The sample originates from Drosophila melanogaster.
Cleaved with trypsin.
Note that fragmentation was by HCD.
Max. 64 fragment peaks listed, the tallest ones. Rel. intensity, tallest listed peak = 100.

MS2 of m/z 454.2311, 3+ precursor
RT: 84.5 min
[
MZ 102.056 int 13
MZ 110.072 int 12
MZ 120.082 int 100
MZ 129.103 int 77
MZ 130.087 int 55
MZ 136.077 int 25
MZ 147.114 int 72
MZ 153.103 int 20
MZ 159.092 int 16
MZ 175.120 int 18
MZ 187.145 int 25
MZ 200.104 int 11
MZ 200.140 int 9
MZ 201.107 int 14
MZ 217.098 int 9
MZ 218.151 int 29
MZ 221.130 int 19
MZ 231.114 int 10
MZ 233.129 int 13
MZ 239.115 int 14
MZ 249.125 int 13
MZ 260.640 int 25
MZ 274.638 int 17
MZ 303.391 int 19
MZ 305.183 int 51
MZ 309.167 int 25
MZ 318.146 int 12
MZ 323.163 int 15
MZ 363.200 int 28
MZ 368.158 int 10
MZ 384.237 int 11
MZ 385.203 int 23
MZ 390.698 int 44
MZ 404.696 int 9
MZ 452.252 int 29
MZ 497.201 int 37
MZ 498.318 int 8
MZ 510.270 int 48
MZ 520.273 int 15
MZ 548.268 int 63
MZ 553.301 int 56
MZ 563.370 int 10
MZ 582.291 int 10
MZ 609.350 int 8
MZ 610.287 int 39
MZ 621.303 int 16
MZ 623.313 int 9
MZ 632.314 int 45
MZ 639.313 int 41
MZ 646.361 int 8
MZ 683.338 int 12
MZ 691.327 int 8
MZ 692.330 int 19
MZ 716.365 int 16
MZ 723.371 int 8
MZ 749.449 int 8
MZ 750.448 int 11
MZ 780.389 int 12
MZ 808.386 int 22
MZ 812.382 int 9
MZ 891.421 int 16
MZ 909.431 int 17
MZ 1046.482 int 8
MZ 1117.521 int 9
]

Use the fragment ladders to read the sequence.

Since the precursor at m/z 454.2311 has charge 3+, its neutral mass is 1359.671 Da.

Reading the y ions from the C-terminus, with water plus a proton (19.018) as the start:
y1 147.114: +128.096 = K
y2 218.151: +71.037 = A
y3 305.183: +87.032 = S
y4 452.252: +147.069 = F
y5 553.301: +101.049 = T
y6 716.365: +163.064 = Y
Mass difference, last y ion to MH+: 644.31 = residues left unassigned

b series, read from the N-terminus, beginning at a proton (1.007):
b 385.203: +384.196 = residues left unassigned
b 548.268: +163.065 = Y
b 808.386: +260.118 = a gap, perhaps L/I + M(+15.99), or P + Y
b 909.431: +101.045 = T

The complement of y 716.365 lies 97.05 from b 548.268: P

That gives <gap 384.196>YPYTFSAK; these steps do not settle the rest.

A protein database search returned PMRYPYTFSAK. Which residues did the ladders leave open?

384.196 = PMR (calculated 384.194)
Calculated mass 1359.665 Da; observed 1359.671 Da.

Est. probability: 99%
Fragment matches:
147.11  y(1)
218.15  y(2)
305.18  y(3)
452.25  y(4)
553.30  y(5)
716.37  y(6)
632.31  y(10)^2
385.20  b(3)
548.27  b(4)
274.64  b(4)^2
323.16  b(5)^2
808.39  b(6)
404.70  b(6)^2
909.43  b(7)
129.10  y(1)-18
130.09  y(1)-17
200.14  y(2)-18
623.31  y(10)-18^2
891.42  b(7)-18
201.11  a(2)
520.27  a(4)
780.39  a(6)
221.13  internal TF-28
231.11  internal TF-18
249.13  internal TF
120.08  Imm-F
136.08  Imm-Y